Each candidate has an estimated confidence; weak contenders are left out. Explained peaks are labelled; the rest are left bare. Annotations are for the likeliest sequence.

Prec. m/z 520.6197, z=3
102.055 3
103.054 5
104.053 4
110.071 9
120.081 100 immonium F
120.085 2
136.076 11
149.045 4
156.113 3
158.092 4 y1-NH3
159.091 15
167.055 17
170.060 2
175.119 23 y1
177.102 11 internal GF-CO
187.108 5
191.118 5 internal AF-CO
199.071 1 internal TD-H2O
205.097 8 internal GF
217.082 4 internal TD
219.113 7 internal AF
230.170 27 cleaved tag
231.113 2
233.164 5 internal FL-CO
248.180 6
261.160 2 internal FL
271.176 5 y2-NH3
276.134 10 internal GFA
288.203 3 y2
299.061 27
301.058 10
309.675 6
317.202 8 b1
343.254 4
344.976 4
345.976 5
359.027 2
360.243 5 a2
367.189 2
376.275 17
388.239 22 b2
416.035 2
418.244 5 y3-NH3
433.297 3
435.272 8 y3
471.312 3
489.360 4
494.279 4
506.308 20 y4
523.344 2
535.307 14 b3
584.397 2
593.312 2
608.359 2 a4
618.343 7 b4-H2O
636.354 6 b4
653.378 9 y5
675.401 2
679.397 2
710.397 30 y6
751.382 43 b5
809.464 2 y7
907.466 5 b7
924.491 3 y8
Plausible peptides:
1. [TMT6plex]-SAFTDVGFAFLR 0.99
Modified residues: a TMT 6/10/11-plex tag on the N-terminus; Chemical formula: C71[13C]4H111N16[15N]O19; Theoretical neutral mass: 1558.8347 Da; Explained intensity: 68%; Bonds covered: 11 of 11; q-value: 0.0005; Species: Oreochromis niloticus; Measured neutral mass: 1558.837 Da

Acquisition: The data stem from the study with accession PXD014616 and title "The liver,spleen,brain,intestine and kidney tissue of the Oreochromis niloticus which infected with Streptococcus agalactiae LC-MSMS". Material from Oreochromis niloticus niloticus was analysed. Experimental condition: fraction: 10. Protein digestion was performed with trypsin. Spectra were recorded on Q Exactive using HCD fragmentation.